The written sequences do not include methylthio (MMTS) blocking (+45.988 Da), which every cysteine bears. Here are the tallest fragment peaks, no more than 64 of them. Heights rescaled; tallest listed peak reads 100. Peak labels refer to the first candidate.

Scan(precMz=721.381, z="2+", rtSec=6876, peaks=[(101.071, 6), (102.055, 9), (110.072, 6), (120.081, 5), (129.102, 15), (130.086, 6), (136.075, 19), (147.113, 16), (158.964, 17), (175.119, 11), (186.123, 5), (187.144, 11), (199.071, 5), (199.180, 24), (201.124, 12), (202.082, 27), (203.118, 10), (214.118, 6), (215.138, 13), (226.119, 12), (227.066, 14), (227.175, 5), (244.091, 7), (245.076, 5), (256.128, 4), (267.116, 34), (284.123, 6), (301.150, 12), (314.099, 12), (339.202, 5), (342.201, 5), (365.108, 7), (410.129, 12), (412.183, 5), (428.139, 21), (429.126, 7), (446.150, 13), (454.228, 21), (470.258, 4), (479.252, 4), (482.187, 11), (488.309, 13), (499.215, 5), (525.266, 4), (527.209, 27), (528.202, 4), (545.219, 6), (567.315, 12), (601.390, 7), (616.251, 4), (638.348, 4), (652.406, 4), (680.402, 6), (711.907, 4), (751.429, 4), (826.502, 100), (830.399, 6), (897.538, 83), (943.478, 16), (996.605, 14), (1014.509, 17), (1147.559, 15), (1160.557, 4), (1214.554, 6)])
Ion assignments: 147.113 [y1], 488.309 [y4], 601.390 [y5], 826.502 [y7], 897.538 [y8], 996.605 [y9], 245.076 [b2], 446.150 [b4], 545.219 [b5], 616.251 [b6], 129.102 [y1-18], 130.086 [y1-17], 227.066 [b2-18], 314.099 [b3-18], 428.139 [b4-18], 429.126 [b4-17], 527.209 [b5-18], 102.055 [a1], 186.123 [int(NV-28)], 199.180 [int(LL-28)], 202.082 [int(SN)], 214.118 [int(NV)], 226.119 [int(PQ)], 227.175 [int(LL)], 301.150 [int(SNV)], 339.202 [int(PQL)], 342.201 [int(LDL)], 454.228 [int(PQLD)], 470.258 [int(QLDL)], 567.315 [int(PQLDL)], 101.071 [imm(Q)]
Peptide: EDSNVAPQLDLLK
Match confidence: very strong
Close rivals: none in contention
Modified residues: none
Molecular formula: C62H104N16O23
Explained intensity: 63%
Neutral mass: 1440.747 Da

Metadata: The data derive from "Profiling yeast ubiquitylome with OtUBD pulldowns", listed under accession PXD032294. organism=Saccharomyces cerevisiae. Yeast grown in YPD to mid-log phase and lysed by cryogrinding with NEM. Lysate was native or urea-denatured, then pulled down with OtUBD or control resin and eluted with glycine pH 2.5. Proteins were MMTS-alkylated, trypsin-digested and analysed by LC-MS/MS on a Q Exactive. Conditions of this sample: material: whole cell lysate, affinity pulldown eluate; medium: YPD; time: mid-exponential phase. Enzyme: trypsin. Spectrometer: Q Exactive.